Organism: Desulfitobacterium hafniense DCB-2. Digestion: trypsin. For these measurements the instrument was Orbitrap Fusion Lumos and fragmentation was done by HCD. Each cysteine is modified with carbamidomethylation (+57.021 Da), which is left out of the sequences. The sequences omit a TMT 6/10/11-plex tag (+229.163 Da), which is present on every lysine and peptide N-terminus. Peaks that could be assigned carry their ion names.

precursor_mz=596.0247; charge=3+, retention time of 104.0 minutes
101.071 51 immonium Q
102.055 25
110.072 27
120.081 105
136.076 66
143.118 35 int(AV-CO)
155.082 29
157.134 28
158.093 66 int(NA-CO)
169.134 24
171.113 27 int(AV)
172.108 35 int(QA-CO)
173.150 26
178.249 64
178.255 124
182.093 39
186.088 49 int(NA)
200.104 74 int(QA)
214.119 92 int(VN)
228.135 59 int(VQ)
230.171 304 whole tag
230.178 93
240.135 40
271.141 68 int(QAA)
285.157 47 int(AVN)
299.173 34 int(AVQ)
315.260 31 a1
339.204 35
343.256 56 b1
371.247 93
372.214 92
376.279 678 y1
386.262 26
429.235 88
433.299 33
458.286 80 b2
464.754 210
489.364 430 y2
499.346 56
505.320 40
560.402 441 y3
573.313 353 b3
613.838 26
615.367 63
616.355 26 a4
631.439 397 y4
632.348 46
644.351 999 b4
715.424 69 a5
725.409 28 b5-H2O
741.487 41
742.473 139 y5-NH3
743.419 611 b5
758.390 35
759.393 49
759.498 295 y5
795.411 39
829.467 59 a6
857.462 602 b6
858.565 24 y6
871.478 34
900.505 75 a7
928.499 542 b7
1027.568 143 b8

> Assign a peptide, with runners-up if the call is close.
IDDAVNAVQAAIK
Estimated confidence: 99%

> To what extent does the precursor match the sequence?
m/z (calc) = 596.0207; error = +6.8 ppm.

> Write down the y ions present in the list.
y1, y2, y3, y4, y5 and y6.

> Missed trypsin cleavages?
Count: 0.